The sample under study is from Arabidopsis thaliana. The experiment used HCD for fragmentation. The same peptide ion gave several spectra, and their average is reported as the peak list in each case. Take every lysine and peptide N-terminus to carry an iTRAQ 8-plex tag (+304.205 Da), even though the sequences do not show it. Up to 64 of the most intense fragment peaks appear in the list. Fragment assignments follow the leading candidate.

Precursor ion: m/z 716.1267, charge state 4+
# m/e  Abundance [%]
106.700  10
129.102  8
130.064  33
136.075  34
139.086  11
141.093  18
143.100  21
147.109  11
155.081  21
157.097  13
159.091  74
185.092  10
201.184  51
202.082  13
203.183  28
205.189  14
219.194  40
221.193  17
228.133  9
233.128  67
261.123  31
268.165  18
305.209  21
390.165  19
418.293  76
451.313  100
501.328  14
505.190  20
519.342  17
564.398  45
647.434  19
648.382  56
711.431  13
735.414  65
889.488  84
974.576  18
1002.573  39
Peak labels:
m/z 451.313: y_1
m/z 564.398: y_2
m/z 711.431: y_3
m/z 418.293: b_1
m/z 519.342: b_2
m/z 648.382: b_3
m/z 735.414: b_4
m/z 889.488: b_6
m/z 1002.573: b_7
m/z 647.434: y_3-CH4SO
m/z 501.328: b_2-H2O
m/z 974.576: a_7
m/z 155.081: int PG
m/z 157.097: int SP-CO
m/z 185.092: int SP
m/z 202.082: int NS
m/z 228.133: int IN
m/z 233.128: int PY-CO
m/z 261.123: int PY
m/z 268.165: int PGL
m/z 390.165: int PYE
m/z 505.190: int PYED
m/z 136.075: Imm-Y
m/z 159.091: Imm-W
m/z 305.209: cleaved tag
Hits:
1) LTESPGLINSSPYEDGWM(ox)IK [85%]
Formula: C114[13C]14H201N29[15N]2O40S | Intensity explained: 77%